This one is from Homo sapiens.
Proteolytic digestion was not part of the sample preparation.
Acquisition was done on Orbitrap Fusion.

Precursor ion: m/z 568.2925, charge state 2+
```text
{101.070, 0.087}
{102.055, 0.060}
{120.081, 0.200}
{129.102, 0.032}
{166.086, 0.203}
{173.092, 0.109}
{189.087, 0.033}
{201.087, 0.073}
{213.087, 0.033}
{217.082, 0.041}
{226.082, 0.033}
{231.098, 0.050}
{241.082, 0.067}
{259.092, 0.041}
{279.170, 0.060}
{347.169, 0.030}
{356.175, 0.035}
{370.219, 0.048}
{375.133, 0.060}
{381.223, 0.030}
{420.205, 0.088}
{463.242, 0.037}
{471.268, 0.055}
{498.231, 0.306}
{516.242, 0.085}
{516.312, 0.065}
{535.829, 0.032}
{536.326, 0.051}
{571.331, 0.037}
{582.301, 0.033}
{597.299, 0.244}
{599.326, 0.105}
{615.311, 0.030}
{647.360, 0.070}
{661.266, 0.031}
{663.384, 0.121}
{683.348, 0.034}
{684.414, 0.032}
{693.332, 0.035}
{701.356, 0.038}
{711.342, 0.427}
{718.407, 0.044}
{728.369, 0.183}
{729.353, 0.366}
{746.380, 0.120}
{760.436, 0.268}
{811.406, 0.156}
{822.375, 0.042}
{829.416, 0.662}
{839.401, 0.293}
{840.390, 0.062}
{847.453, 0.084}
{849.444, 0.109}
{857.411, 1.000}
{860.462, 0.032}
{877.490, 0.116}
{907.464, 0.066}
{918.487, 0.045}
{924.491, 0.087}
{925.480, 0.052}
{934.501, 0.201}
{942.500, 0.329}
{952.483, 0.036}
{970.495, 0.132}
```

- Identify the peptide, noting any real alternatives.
  1) EETRVNQLF (prob. 0.99)

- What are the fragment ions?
  101.070 (immonium Q), 102.055 (a1+), 120.081 (immonium F), 166.086 (y1+), 231.098 (a2+), 241.082 (b2-H2O+), 259.092 (b2+), 279.170 (y2+), 356.175 (b6-H2O++), 370.219 (internal-RVN), 420.205 (b7-H2O++), 471.268 (internal-TRVN), 498.231 (b4-H2O+), 516.242 (b4+), 597.299 (b5-H2O+), 615.311 (b5+), 701.356 (a6+), 711.342 (b6-H2O+), 729.353 (b6+), 829.416 (a7+), 839.401 (b7-H2O+), 840.390 (b7-NH3+), 857.411 (b7+), 860.462 (y7-NH3+), 877.490 (y7+), 942.500 (a8+), 952.483 (b8-H2O+), 970.495 (b8+)

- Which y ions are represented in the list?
  y1, y2 and y7.